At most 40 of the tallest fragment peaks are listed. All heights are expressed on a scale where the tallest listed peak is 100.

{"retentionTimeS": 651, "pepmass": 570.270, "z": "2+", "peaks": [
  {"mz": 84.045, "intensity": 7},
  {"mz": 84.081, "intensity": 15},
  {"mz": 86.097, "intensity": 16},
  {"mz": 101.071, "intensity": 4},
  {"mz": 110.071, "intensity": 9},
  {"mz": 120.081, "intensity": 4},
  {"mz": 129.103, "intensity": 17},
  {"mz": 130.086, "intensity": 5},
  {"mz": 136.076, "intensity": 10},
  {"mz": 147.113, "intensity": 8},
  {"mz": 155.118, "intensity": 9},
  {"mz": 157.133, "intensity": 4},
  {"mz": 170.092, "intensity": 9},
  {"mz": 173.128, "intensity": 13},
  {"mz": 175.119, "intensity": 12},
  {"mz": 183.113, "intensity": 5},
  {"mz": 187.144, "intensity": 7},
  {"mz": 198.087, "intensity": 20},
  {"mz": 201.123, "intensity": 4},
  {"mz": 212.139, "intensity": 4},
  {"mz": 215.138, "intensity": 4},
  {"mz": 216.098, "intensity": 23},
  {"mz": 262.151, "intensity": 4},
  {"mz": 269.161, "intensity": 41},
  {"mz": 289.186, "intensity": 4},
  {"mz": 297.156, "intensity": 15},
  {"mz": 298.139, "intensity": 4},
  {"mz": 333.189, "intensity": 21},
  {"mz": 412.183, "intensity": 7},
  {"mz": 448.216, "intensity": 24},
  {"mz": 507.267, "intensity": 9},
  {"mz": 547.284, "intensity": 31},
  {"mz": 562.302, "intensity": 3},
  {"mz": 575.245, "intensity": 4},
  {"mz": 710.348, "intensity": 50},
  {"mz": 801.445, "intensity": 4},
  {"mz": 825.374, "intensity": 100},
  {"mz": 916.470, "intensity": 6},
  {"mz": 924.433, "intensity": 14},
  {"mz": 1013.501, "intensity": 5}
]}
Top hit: GGTVDYVDASR, 99%
Modified residues: none; Chemical formula: C47H74N14O19; Cleavages seen: 8 of 10; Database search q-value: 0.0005
Fragment ions:
m/z 175.12: y1
m/z 262.15: y2
m/z 333.19: y3
m/z 448.22: y4
m/z 547.28: y5
m/z 710.35: y6
m/z 825.37: y7
m/z 216.10: b3
m/z 198.09: b3-H2O
m/z 297.16: b4-H2O
m/z 412.18: b5-H2O
m/z 575.25: b6-H2O
m/z 173.13: int TV-CO
m/z 183.11: int TV-H2O
m/z 201.12: int TV
m/z 136.08: imm Y

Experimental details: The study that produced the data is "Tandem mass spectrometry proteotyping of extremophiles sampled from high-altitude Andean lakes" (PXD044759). Sample conditions: organism: unclassified Chromatiaceae bacterium; strain: isolate SS13; material: cells. Protein digestion was performed with trypsin. Spectrometer: Q Exactive HF.